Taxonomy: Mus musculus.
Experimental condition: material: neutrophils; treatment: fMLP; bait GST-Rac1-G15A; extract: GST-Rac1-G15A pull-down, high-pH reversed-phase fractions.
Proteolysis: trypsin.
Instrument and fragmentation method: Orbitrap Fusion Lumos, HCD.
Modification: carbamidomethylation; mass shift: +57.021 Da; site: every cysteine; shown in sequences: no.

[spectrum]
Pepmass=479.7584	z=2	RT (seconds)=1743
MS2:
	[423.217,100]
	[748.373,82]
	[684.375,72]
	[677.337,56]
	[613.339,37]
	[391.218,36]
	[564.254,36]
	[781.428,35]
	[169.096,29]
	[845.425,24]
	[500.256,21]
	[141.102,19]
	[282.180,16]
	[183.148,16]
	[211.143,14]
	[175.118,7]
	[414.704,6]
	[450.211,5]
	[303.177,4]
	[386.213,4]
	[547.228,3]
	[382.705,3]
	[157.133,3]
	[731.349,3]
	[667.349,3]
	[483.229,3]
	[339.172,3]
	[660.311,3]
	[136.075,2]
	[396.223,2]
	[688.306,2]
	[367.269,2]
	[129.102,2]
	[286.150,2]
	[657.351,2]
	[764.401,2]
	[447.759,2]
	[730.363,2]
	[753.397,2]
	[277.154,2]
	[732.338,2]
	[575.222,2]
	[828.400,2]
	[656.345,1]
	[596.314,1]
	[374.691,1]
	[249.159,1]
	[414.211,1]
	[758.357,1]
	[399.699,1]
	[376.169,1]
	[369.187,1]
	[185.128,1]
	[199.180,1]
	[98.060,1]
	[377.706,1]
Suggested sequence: LPALNM(+15.99)QR
Match confidence: near certain
Modified residues: oxidation on M6
Molecular formula: C40H71N13O12S
Calculated monoisotopic mass: 957.5066 Da
Error: -4.5 ppm
Share of listed intensity explained: 94%
Bond coverage: 7 of 7
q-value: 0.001
From protein: Myeloperoxidase (Mpo, P11247)
Position in protein: 557-564
Organism: Mus musculus
Neutral mass: 957.502 Da
Termini: one end was not made by the enzyme
Residues whose order the peaks leave open: none
Explained peaks:
- 141.102: int(PA-CO)
- 157.133: int(AL-CO)
- 169.096: int(PA)
- 175.118: y1
- 183.148: a2
- 185.128: int(AL)
- 211.143: b2
- 282.180: b3
- 286.150: y2-NH3
- 303.177: y2
- 339.172: y5²⁺
- 374.691: y6²⁺
- 386.213: y3-CH4SO
- 391.218: y7-CH4SO²⁺
- 396.223: int(PALN)
- 414.704: y7-NH3²⁺
- 423.217: y7²⁺
- 447.759: prec-CH4SO²⁺
- 450.211: y3
- 500.256: y4-CH4SO
- 547.228: y4-NH3
- 564.254: y4
- 613.339: y5-CH4SO
- 656.345: b6
- 660.311: y5-NH3
- 677.337: y5
- 684.375: y6-CH4SO
- 731.349: y6-NH3
- 748.373: y6
- 781.428: y7-CH4SO
- 828.400: y7-NH3
- 845.425: y7